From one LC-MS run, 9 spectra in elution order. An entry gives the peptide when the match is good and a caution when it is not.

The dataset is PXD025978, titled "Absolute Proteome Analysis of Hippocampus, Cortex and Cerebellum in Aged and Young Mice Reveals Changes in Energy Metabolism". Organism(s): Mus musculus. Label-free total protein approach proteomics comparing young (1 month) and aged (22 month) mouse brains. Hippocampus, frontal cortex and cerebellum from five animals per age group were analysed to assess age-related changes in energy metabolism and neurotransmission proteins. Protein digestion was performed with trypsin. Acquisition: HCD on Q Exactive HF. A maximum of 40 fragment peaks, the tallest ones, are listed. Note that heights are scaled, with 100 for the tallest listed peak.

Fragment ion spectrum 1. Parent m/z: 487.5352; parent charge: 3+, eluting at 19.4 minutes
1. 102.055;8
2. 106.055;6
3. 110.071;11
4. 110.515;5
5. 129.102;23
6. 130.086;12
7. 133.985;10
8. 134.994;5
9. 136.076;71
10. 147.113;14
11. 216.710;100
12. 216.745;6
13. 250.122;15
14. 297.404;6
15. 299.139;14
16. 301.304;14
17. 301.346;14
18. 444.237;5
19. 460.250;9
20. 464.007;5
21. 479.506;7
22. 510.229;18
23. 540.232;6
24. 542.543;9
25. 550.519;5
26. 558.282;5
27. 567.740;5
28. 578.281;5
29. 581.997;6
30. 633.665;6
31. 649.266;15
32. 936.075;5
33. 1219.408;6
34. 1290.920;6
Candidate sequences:
* YYDHRMDTECK - 95%
Taxon: Mus musculus
Fragment annotation: imm. E 102.055, imm. H 110.071, y1-H2O 129.102, y1-NH3 130.086, imm. Y 136.076, y1 147.113, y2 250.122, a2 299.139, y8²⁺ 510.229, int DHRM 540.232, y9²⁺ 567.740, y10²⁺ 649.266

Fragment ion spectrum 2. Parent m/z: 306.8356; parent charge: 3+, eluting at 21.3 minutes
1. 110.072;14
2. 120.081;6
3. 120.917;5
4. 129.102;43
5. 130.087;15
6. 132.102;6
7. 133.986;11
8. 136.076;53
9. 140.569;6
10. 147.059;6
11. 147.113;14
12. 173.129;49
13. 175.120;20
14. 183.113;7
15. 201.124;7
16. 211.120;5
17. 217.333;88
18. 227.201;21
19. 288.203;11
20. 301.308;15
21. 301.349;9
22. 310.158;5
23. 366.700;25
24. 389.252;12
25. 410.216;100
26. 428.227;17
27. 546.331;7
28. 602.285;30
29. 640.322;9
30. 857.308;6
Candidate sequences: unassigned

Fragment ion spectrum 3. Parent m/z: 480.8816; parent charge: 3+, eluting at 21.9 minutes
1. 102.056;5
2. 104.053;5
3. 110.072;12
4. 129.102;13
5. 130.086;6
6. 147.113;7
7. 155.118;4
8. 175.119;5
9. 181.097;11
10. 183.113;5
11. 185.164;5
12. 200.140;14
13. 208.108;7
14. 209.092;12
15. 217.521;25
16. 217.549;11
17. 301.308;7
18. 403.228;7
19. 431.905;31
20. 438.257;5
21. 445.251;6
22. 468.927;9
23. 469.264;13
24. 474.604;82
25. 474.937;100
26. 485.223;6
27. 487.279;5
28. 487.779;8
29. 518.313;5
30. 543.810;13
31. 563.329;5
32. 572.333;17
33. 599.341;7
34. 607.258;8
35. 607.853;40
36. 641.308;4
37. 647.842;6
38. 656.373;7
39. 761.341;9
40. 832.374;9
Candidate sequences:
* NIDEHANEDVER - 85%
Taxon: Mus musculus
Fragment annotation: imm. E 102.056, imm. H 110.072, y1 175.119, a2 200.140, y3 403.228, y8²⁺ 485.223, y10²⁺ 607.258, y6 761.341, y7 832.374

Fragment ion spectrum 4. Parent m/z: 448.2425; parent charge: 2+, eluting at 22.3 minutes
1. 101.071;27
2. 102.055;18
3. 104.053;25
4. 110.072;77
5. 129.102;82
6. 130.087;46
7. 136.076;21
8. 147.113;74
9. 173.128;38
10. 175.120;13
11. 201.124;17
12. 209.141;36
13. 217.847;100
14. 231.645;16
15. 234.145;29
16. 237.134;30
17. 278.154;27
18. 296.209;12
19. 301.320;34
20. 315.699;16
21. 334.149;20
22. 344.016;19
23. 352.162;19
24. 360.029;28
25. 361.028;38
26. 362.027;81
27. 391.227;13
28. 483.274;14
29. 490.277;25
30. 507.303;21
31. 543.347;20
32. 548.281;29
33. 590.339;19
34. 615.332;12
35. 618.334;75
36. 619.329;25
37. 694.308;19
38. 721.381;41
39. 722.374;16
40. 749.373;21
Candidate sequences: none found

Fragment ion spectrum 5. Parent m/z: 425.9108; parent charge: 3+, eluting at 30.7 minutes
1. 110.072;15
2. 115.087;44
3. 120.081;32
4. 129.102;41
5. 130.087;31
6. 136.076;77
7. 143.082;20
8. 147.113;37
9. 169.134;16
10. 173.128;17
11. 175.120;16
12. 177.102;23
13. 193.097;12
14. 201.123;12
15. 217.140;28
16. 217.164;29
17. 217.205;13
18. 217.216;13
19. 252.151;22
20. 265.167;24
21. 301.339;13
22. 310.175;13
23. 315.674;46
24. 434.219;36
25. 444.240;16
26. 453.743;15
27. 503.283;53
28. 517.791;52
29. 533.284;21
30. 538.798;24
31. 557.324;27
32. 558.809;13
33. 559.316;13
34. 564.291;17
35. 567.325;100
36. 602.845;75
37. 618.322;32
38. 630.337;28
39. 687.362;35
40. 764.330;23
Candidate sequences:
* AAVIERFREGK - 90%
Fragment annotation: a2 115.087, imm. F 120.081, y1-H2O 129.102, y1-NH3 130.087, b2 143.082, y1 147.113, y8²⁺ 517.791, y9-NH3²⁺ 558.809, y9-NH3²⁺ iso1 559.316, y9²⁺ 567.325, y10²⁺ 602.845
Likely co-fragmented peptide: YGPVMQR, charge 2, m/z 425.72; its peaks: y1 175.120, y3 434.219, y4 533.284, y5 630.337, y6 687.362

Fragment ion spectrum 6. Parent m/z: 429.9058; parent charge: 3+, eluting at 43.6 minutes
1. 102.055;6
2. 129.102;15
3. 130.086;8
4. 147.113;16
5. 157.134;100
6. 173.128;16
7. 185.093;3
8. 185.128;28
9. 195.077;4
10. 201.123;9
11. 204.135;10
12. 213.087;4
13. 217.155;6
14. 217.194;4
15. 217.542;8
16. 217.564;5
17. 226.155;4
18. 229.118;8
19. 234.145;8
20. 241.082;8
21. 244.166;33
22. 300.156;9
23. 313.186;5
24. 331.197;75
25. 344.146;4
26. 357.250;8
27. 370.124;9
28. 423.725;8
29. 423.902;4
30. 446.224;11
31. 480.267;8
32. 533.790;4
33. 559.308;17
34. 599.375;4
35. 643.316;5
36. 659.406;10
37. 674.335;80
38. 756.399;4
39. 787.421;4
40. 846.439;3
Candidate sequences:
* AEKLEM(+15.99)VNPLK - 50%
Fragment annotation: imm. E 102.055, y1-H2O 129.102, y1-NH3 130.086, y1 147.113, y3 357.250, y7²⁺ 423.725, p-H2O³⁺ 423.902, y8²⁺ 480.267, y7 846.439
Likely co-fragmented peptide: ALDLDPSK, charge 2, m/z 429.73; its peaks: b2 185.128, y2 234.145, b3 300.156, y3 331.197, y4 446.224, y5 559.308, y6 674.335, y7 787.421

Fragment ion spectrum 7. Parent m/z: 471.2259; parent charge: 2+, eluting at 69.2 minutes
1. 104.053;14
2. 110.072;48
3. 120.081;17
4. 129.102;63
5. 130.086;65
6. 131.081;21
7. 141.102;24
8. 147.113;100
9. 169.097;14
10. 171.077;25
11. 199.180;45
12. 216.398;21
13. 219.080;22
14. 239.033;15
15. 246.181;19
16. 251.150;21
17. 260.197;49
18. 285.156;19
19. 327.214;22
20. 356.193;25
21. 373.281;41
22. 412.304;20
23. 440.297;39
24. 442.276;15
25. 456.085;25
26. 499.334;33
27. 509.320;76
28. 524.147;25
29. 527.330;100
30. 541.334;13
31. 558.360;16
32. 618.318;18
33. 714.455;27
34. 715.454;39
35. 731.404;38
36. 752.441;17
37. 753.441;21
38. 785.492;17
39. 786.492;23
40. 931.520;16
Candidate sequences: not identified

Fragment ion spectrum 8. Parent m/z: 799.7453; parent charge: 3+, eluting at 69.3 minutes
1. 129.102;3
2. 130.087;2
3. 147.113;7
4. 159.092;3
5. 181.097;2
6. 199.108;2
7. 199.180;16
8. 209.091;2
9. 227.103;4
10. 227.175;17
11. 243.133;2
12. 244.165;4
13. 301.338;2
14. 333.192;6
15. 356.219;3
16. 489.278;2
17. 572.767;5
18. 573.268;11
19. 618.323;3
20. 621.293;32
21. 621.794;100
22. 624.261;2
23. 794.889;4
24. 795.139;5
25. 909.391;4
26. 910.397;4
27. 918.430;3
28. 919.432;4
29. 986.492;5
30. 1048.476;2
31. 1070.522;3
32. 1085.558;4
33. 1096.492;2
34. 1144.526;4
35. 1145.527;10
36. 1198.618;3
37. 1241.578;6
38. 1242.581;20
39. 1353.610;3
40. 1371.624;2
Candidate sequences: unknown
Seems to contain ions of: ILEPPEGQDEGVWK, charge 2, m/z 798.90; its peaks: y1 147.113, b2 227.175, y2 333.192, b3 356.219, y4 489.278, y5 618.323, y8 918.430, y10 1144.526, y11 1241.578

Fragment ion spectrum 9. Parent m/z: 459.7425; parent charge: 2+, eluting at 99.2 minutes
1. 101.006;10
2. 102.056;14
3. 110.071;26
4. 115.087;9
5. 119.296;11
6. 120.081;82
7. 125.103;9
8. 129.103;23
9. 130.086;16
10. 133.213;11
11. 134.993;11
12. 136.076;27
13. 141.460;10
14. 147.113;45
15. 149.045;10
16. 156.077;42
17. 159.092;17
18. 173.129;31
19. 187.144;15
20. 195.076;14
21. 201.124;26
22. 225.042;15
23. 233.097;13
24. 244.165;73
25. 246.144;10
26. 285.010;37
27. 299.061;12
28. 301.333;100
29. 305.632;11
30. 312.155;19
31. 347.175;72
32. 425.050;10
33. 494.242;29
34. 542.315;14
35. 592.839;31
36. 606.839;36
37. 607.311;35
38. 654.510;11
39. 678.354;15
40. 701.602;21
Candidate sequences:
* (-17.03)-QSLLFCPK - 70%
Fragment annotation: imm. F 120.081, y1-H2O 129.103, y1-NH3 130.086, y1 147.113, y2 244.165, b3 312.155, y3 347.175, y4 494.242